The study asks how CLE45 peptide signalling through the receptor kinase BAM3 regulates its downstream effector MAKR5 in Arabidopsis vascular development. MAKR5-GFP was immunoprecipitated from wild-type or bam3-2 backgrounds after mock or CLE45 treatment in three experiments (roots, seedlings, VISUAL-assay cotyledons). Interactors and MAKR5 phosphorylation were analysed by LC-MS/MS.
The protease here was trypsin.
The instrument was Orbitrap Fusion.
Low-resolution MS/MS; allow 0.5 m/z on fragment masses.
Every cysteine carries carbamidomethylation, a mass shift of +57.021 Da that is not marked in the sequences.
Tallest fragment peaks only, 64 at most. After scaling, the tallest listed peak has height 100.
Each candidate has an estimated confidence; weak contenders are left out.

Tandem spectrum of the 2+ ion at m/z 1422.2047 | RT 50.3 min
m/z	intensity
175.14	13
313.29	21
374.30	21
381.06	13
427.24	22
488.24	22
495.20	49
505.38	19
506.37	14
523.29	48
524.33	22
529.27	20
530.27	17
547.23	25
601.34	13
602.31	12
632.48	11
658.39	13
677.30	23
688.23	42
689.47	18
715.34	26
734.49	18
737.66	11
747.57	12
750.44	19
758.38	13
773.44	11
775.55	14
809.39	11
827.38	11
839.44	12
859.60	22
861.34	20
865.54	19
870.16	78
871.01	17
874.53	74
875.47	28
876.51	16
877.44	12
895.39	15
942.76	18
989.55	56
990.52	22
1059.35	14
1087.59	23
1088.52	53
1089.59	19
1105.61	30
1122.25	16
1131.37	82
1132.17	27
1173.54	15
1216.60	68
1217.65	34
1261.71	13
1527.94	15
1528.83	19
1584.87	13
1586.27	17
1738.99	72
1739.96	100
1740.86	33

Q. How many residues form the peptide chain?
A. 28 residues in total.

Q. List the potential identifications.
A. YSGSSTPASGPIPGGPTIQVDWSLNQAR - 99%

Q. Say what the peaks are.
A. y22++ = 1131.37; y16++ = 870.16; y7 = 874.53; y16 = 1738.99; y10 = 1216.60; y8 = 989.55; y9 = 1088.52; y6 = 688.23; y10 iso1 = 1217.65; b12 = 1105.61; y7 iso1 = 875.47; b12-H2O = 1087.59; y8 iso1 = 990.52; y4 = 488.24; y3 = 374.30; y9 iso1 = 1089.59; b10 = 895.39; y13 = 1527.94; y1 = 175.14; y14 = 1584.87; y5 = 601.34

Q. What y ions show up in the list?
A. y1, y3, y4, y5, y6, y7, y8, y9, y10, y13, y14, y16 and y22.

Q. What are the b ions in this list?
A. b10 and b12.

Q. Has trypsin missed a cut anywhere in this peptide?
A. Missed cleavages: none.

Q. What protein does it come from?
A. SKS6 (AXX17_At1g38570, A0A178W7S3), residues 294 to 321 (other genes whose proteins hold it: 5).